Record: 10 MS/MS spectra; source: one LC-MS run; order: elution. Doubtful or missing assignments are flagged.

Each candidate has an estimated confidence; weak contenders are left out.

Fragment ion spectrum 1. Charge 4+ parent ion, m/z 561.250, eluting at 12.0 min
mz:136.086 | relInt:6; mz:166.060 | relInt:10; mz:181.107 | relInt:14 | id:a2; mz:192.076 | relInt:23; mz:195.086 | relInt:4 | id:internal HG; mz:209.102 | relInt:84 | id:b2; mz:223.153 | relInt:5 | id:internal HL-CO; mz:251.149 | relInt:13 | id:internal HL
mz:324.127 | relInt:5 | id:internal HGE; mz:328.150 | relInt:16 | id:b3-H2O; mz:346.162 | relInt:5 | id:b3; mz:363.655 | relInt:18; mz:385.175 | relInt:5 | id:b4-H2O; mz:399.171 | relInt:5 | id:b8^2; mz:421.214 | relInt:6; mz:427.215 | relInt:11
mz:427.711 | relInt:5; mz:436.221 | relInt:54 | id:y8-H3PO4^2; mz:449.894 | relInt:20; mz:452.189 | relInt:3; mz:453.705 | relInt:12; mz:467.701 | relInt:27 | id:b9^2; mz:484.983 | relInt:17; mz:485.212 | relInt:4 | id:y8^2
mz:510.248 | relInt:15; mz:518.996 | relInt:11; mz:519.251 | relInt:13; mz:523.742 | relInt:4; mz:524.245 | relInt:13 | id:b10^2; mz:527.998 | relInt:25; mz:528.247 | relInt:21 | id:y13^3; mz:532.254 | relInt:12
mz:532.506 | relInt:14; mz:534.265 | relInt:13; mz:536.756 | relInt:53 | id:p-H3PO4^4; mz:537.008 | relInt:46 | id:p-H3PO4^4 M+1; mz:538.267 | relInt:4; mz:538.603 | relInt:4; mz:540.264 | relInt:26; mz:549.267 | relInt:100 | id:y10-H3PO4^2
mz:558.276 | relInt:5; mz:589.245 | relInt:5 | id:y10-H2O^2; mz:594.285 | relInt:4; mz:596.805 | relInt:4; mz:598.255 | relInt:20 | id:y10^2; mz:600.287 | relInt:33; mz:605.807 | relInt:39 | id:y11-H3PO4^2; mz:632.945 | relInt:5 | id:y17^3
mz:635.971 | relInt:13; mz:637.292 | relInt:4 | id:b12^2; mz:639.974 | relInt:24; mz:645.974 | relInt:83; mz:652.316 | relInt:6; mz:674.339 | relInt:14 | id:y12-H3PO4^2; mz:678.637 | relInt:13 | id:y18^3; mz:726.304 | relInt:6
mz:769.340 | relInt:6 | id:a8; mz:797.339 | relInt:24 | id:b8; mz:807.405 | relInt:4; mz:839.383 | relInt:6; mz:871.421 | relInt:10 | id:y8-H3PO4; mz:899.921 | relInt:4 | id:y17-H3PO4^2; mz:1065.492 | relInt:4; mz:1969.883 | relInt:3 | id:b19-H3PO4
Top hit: AHHGEAGHHLPEPS(ph)SRETGR
Confidence: 30%
Other candidates: AHHGEAGHHLPEPSS(ph)RETGR [30%]; AHHGEAGHHLPEPSSRET(ph)GR [25%]; something else [15%]
The peaks do not settle the modification site.

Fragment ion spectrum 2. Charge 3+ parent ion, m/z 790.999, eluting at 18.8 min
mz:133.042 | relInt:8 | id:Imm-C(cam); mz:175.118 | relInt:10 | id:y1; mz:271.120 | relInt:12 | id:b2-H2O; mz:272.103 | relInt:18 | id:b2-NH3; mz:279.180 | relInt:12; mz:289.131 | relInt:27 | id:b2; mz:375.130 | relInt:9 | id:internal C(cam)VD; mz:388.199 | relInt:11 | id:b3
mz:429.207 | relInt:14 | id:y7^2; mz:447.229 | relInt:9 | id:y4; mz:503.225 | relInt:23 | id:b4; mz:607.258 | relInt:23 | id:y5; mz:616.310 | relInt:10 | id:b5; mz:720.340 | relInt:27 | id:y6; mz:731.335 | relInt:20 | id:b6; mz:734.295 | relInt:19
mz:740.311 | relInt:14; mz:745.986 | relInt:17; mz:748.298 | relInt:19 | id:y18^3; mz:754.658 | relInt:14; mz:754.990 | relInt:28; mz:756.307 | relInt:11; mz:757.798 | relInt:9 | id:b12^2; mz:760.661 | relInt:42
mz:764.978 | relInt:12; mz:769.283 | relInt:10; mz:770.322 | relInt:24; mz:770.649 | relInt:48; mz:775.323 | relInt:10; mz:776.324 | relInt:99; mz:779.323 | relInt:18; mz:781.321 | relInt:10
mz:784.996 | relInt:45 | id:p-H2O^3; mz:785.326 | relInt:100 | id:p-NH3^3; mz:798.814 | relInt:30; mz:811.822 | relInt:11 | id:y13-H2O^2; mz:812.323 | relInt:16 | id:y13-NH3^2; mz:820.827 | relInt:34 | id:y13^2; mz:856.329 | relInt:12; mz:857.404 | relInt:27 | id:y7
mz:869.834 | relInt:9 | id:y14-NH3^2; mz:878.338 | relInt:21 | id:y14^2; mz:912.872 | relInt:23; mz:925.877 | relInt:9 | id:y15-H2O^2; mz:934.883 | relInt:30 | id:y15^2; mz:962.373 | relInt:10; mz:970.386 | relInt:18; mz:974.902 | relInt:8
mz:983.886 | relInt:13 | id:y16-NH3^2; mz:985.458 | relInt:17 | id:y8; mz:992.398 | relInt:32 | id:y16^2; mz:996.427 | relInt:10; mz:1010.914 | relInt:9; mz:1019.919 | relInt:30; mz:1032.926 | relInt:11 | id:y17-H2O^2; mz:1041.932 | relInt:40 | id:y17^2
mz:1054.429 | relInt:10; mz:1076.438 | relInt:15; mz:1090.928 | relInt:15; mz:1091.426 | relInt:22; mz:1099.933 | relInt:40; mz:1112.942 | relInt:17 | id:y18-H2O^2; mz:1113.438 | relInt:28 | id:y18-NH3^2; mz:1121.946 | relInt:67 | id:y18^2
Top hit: KC(cam)VDIDEC(cam)TQVQHLC(cam)SQGR + a calcium ion in place of two protons (+37.947 Da) (site open)
Confidence: 90%
Other candidates: n/a

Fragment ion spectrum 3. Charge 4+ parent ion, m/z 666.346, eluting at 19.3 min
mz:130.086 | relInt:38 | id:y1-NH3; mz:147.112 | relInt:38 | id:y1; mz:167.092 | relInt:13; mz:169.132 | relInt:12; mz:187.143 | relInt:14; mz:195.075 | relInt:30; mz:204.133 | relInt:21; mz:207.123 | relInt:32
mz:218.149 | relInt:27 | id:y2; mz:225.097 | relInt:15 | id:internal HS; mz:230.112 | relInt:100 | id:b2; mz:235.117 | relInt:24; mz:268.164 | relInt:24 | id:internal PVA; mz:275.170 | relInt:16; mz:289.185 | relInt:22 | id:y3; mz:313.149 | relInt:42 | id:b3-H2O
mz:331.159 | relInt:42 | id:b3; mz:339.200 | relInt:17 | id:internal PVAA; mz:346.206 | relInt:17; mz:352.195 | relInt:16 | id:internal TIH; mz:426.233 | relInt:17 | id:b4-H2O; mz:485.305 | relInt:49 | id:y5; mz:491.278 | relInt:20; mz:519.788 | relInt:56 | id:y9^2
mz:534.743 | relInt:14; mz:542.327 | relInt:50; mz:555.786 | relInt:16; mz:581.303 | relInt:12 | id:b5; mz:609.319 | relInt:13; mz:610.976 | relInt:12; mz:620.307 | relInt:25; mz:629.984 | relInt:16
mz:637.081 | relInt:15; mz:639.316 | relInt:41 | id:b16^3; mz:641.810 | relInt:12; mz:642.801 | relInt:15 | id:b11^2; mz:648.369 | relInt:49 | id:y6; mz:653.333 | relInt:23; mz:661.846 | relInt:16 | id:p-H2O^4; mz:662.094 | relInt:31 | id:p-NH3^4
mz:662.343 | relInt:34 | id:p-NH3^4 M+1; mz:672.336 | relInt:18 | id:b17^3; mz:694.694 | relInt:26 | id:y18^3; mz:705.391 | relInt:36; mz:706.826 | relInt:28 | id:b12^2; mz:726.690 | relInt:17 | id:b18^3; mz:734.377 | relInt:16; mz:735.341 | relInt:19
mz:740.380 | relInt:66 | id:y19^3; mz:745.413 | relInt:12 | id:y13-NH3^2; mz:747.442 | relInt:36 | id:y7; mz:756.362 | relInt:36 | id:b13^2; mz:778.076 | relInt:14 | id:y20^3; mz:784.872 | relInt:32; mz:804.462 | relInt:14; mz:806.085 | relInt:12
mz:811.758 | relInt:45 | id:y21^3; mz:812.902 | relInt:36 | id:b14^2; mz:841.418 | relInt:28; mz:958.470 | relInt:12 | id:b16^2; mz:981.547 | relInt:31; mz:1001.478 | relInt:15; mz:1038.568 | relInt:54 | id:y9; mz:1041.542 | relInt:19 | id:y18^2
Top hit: TQTIHSTYSHQQVIPH(cam)VYPVAAK
Confidence: 70%
Other candidates: something else [30%]

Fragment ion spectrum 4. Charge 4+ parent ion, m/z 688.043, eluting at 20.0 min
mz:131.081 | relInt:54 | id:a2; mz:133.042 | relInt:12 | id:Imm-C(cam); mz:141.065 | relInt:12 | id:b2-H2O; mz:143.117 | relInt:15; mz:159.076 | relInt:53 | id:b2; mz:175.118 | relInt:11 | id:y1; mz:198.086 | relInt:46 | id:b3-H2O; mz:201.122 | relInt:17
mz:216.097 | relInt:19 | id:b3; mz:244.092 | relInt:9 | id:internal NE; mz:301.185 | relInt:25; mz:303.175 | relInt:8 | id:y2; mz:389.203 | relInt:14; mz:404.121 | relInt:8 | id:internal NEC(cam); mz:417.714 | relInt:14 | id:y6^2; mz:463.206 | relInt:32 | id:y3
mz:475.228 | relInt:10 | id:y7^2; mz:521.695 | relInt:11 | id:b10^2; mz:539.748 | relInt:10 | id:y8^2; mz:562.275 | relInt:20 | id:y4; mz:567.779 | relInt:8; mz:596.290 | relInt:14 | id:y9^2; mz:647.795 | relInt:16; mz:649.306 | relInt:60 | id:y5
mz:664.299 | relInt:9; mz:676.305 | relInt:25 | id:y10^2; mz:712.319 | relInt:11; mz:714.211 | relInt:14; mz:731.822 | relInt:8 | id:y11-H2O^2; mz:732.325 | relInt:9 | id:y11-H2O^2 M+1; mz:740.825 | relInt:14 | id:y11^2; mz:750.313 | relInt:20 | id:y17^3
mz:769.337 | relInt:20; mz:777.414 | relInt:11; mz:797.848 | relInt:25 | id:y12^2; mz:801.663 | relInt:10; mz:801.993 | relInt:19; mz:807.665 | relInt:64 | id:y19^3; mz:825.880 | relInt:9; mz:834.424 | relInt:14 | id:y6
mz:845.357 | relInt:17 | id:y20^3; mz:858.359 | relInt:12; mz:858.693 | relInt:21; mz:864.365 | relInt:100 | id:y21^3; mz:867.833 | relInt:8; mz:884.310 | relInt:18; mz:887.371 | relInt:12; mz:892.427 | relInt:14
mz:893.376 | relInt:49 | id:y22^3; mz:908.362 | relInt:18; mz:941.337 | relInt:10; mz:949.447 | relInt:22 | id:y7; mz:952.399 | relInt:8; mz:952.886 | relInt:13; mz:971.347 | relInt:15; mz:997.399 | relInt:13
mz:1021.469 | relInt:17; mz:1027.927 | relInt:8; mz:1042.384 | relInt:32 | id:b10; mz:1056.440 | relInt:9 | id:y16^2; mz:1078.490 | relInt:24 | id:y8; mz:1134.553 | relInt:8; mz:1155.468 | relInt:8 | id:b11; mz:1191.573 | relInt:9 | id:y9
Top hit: ASGLGDHC(cam)EDINEC(cam)LEDK(cam)SVC(cam)QR
Confidence: 70%
Other candidates: something else [30%]

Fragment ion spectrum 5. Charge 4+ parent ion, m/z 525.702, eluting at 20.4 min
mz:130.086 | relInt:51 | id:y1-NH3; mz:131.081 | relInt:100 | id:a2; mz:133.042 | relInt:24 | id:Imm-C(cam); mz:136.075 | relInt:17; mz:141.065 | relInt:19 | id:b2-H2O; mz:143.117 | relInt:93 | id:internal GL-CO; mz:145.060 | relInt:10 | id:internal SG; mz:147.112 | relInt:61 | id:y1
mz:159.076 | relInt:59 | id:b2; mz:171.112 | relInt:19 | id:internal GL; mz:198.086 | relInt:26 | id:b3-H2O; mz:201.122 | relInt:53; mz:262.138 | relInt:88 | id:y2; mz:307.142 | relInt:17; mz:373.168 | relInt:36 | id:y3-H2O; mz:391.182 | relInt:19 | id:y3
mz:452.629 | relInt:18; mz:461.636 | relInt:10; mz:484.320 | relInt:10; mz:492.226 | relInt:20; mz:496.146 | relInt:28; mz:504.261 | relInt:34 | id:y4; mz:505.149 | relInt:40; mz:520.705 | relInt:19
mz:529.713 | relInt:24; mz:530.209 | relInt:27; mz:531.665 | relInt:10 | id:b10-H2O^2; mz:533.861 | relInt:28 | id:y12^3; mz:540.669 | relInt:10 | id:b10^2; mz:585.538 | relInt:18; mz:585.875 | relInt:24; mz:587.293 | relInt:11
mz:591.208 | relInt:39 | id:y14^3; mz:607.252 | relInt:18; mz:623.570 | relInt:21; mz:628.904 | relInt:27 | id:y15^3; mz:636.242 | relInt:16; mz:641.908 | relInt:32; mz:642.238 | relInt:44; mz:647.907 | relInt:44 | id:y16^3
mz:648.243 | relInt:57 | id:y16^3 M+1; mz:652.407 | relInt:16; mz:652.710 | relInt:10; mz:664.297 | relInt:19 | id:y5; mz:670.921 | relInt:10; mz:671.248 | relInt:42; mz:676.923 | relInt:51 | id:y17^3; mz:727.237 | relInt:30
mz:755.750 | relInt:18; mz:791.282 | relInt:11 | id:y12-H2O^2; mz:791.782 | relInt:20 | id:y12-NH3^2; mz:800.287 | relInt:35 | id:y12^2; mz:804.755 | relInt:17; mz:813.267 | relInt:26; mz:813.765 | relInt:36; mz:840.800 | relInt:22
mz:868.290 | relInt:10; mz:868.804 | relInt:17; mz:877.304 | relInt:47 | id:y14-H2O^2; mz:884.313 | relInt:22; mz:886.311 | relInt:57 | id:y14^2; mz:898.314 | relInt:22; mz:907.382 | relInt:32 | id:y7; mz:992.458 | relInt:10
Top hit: ASGLGDHC(cam)EDINEC(cam)LEDK + a calcium ion in place of two protons (+37.947 Da) (site open)
Confidence: 90%
Other candidates: n/a

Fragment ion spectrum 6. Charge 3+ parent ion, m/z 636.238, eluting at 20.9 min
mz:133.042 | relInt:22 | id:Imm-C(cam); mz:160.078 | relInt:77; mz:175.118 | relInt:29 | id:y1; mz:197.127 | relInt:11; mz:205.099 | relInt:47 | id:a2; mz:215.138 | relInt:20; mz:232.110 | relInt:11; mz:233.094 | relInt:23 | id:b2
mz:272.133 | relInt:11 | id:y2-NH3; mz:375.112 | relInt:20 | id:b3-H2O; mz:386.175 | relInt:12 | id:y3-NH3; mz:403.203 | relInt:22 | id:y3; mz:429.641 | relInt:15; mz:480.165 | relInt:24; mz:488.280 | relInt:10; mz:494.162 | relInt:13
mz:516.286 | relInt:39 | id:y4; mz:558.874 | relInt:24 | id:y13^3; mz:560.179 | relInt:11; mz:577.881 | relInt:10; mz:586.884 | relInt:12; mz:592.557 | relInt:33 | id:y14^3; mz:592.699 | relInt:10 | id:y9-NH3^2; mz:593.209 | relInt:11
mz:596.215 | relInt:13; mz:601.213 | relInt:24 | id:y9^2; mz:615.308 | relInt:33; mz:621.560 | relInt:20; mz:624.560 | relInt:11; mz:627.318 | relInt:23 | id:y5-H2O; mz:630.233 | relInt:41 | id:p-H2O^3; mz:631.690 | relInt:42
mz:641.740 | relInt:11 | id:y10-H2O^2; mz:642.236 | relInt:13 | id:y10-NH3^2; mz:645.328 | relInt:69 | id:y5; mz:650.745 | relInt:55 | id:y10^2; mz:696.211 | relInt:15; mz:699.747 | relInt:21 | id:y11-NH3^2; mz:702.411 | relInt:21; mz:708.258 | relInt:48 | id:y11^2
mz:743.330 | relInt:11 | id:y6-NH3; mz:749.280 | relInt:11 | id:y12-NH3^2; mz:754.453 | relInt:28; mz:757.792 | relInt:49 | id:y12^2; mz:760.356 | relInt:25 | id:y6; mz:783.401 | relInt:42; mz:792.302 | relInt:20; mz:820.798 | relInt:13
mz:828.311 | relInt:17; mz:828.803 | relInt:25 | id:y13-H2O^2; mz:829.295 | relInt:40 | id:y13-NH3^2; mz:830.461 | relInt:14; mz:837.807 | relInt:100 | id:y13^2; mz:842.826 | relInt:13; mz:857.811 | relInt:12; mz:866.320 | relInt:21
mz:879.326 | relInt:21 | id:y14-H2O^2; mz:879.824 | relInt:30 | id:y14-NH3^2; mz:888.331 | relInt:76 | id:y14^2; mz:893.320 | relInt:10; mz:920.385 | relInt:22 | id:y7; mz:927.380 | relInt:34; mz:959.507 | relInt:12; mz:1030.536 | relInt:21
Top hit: MTC(cam)VDVNEC(cam)DELNNR with a calcium ion in place of two protons (+37.947 Da) (unlocalised)
Confidence: 90%
Other candidates: n/a

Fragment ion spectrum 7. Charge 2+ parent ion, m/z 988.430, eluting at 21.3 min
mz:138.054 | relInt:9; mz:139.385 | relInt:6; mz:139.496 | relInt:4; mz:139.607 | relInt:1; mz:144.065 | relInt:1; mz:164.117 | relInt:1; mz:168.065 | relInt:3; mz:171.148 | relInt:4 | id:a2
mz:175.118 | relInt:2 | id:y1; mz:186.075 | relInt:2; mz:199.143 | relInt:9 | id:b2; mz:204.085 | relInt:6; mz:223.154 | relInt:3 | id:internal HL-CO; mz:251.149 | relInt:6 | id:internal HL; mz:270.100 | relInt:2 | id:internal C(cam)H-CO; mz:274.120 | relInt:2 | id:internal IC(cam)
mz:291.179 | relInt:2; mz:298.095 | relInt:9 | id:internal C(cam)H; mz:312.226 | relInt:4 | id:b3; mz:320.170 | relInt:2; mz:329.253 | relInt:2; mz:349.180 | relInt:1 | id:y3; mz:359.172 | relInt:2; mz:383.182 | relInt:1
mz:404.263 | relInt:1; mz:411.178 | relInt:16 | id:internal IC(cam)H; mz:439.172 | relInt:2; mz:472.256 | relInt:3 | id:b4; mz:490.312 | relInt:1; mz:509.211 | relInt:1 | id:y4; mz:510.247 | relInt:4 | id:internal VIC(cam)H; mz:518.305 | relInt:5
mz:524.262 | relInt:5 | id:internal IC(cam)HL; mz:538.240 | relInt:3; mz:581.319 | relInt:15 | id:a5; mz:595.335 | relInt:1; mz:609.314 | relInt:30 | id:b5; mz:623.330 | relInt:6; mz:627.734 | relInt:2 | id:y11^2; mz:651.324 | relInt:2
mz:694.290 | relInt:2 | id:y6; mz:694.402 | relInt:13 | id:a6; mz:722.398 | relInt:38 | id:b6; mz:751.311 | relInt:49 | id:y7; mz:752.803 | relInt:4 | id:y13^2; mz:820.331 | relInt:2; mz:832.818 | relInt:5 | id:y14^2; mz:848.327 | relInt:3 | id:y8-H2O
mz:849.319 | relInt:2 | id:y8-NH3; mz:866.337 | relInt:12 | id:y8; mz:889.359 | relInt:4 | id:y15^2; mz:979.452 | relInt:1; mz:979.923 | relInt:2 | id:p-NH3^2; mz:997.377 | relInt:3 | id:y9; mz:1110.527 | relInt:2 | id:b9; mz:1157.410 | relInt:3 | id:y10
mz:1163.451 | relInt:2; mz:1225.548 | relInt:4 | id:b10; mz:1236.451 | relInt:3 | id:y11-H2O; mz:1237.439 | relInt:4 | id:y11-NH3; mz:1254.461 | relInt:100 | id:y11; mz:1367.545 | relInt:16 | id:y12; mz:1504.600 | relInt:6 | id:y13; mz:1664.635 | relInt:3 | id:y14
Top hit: VVIC(cam)HLPC(cam)MN(deam)GGQC(cam)SSR
Confidence: 99%
Other candidates: n/a
Share of listed intensity explained: 85%

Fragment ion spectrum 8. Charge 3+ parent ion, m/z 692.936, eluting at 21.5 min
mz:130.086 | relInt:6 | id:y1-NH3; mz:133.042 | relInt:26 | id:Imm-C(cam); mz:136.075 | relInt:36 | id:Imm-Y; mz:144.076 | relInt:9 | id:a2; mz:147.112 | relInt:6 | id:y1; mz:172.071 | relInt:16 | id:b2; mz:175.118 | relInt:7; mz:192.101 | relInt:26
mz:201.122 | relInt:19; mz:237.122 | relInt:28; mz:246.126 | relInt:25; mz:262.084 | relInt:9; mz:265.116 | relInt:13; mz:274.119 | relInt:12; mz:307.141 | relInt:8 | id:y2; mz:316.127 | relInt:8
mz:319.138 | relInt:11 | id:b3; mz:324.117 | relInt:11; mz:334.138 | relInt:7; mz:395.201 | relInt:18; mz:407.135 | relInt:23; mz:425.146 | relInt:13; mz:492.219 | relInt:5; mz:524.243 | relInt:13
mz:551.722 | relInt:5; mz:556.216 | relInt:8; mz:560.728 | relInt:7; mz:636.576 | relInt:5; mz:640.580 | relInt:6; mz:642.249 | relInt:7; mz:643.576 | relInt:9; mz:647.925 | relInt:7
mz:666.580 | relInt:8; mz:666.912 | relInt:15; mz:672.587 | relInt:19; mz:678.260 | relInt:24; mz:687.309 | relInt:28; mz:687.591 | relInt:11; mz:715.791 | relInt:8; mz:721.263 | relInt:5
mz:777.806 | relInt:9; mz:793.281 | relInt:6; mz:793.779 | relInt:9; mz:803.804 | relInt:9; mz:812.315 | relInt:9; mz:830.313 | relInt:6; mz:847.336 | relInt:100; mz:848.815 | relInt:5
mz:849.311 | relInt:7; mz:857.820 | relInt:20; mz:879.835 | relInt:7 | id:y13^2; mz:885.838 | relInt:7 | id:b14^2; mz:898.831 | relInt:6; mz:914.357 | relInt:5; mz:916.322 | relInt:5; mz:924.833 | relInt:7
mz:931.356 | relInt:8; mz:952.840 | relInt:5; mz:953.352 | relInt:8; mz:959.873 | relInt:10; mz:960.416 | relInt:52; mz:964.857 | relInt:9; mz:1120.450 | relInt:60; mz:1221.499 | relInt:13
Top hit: NGFC(cam)LNTRPGYEC(cam)YC(cam)K with a calcium ion in place of two protons (+37.947 Da); the site is not settled
Confidence: 40%
Other candidates: something else [60%]

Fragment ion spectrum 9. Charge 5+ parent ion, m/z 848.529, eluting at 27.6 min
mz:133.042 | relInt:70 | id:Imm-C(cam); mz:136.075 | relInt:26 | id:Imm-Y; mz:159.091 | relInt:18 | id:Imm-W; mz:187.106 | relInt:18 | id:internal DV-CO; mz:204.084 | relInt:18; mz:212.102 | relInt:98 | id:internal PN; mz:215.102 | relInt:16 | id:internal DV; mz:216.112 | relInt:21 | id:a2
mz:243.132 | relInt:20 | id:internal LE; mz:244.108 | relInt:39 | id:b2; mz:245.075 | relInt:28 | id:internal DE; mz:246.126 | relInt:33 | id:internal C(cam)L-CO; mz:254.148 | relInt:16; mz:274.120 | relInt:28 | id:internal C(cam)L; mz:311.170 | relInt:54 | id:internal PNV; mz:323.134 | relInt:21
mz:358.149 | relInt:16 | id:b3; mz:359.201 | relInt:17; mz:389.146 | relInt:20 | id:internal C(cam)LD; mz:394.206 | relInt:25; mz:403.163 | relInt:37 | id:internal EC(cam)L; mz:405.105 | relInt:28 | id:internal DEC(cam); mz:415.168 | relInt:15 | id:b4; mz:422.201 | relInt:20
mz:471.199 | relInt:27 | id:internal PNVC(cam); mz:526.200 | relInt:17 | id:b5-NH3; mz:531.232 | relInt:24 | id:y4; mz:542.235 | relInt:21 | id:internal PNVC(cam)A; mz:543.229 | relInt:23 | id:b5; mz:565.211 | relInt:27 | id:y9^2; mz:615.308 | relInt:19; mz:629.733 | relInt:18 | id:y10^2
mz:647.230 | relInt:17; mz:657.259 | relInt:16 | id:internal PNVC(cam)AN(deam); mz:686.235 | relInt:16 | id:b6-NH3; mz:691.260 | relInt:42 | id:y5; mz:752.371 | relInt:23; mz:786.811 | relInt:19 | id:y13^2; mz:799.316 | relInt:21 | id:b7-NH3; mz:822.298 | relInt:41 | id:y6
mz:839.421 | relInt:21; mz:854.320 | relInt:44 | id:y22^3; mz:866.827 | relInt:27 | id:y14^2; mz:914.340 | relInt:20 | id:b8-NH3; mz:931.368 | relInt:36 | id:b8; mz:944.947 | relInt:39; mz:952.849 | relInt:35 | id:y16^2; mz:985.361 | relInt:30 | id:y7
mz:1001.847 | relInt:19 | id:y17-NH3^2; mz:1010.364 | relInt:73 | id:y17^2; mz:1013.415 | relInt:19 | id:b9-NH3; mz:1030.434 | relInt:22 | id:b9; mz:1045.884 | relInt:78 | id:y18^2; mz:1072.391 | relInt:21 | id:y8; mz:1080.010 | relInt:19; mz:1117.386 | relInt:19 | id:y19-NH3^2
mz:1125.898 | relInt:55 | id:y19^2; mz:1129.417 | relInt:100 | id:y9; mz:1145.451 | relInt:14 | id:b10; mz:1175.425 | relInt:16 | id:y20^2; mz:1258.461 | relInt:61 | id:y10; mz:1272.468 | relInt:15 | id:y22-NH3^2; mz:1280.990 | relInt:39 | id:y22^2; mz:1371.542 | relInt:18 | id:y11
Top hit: GWNGQC(cam)LDVDEC(cam)LEPNVC(cam)AN(deam)GDC(cam)SNLEGSYMC(cam)SC(cam)HK isolated at M+2
Confidence: 90%
Other candidates: n/a
Share of listed intensity explained: 87%

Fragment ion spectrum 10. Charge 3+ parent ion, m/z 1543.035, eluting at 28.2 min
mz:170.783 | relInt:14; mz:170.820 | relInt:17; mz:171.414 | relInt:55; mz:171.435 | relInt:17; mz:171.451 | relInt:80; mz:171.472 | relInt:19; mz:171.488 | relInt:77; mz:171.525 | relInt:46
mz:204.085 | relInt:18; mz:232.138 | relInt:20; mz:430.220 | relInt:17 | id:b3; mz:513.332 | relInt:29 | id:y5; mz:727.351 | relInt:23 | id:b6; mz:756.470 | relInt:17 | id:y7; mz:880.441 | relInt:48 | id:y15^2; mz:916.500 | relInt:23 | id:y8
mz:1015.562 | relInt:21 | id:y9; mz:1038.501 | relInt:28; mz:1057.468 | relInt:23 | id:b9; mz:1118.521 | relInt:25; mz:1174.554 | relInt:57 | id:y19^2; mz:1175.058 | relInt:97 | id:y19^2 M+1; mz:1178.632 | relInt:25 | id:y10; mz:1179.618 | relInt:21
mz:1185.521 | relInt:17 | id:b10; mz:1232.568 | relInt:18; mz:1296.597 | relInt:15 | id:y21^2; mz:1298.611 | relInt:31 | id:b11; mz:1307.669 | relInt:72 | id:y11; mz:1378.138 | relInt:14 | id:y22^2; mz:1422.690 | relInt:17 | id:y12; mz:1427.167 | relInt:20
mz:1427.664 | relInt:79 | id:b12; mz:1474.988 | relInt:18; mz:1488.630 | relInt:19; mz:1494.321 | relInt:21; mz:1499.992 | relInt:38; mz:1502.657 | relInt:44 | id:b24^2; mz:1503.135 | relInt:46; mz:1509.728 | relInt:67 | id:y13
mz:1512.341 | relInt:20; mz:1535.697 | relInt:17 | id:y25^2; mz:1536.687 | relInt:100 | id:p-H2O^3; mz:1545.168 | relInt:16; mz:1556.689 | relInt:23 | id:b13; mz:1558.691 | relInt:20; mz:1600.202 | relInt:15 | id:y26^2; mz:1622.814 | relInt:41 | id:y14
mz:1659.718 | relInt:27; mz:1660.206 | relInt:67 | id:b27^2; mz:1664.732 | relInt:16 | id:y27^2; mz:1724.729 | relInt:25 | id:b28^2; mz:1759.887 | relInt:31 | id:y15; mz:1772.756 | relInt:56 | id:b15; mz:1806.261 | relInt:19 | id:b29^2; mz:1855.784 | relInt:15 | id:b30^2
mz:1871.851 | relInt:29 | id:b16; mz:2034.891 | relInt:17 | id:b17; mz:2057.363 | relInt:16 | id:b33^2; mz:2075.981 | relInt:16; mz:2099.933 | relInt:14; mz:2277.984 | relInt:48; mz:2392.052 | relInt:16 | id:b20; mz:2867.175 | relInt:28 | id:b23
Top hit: C(cam)IRPAESNEQIEETDVYQ(deam)DLC(cam)WEHLSDEYVC(cam)SRPLVGK isolated at M+1
Confidence: 55%
Other candidates: C(cam)IRPAESNEQIEETDVYQDLC(cam)WEHLSDEYVC(cam)SRPLVGK isolated at M+2 [35%]
The extra dalton could be deamidation or an isotope peak.

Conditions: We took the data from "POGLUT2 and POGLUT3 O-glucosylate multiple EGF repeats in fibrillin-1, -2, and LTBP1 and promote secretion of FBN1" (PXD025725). Material from Homo sapiens was analysed. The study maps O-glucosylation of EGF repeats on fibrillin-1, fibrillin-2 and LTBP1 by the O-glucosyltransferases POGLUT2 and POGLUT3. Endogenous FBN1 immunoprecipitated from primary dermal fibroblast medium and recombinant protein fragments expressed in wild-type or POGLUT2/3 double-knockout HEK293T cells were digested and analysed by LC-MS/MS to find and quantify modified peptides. Recorded for this sample: strain: HEK293T; material: recombinant protein purified from conditioned medium; genotype: wild type; protein: LTBP1. Proteolytic enzyme: trypsin. Acquisition: HCD on Q Exactive.